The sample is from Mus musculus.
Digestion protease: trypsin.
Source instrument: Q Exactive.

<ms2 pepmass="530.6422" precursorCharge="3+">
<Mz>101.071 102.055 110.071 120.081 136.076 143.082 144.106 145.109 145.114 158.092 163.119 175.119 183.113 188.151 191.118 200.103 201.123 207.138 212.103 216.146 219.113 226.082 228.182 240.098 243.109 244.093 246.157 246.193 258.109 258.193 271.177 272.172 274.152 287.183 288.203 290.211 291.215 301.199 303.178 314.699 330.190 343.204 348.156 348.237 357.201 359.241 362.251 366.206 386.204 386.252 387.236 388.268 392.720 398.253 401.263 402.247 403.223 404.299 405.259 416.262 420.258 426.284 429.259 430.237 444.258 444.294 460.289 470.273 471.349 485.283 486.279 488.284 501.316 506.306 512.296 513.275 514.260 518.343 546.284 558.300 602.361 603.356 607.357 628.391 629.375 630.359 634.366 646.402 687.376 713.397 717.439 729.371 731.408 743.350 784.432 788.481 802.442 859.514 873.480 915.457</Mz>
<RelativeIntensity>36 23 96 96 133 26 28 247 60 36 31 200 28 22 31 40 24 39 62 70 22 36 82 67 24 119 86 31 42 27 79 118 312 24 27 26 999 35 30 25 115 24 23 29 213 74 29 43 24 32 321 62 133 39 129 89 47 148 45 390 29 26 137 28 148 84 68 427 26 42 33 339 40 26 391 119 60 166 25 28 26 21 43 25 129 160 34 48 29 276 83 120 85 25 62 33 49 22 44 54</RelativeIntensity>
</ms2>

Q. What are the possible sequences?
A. {"(+144.10)-ASIDVTAAAQNIK(+144.10)": "secure"}

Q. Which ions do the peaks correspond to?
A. [(291.215, "y1"), (416.262, "b3"), (713.397, "b6-H2O"), (145.109, "whole tag"), (518.343, "y3"), (630.359, "b5"), (404.299, "y2"), (629.375, "y4-NH3"), (513.275, "b4-H2O"), (731.408, "b6"), (717.439, "y5"), (216.146, "b1"), (388.268, "a3"), (784.432, "b7-H2O"), (802.442, "b7"), (646.402, "y4"), (873.480, "b8"), (501.316, "y3-NH3"), (398.253, "b3-H2O"), (101.071, "imm Q"), (788.481, "y6"), (303.178, "b2"), (602.361, "a5"), (628.391, "y4-H2O"), (188.151, "a1"), (859.514, "y7")]